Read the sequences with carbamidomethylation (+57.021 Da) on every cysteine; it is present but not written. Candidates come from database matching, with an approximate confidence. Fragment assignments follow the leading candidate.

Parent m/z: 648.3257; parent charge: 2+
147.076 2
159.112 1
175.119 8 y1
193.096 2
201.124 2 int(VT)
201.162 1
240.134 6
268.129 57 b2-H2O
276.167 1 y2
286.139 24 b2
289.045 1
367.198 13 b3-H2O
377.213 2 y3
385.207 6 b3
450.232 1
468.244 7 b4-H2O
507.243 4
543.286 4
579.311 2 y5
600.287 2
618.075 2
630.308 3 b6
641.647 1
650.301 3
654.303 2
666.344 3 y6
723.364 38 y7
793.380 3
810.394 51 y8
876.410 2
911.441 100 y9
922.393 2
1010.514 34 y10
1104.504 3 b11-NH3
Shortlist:
1) EK(fo)VTSGSTTTTR (0.80)
2) (fo)-EKVTSGSTTTTR (0.05)
Protein's organism: Homo sapiens

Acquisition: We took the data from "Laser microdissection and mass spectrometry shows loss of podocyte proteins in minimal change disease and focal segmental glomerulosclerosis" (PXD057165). Sample source (organism): Homo sapiens. The sample: material: kidney glomeruli (laser-microdissected, FFPE biopsy); clinical group: primary focal segmental glomerulosclerosis. Proteins were subjected to digestion with trypsin. Source instrument: Q Exactive.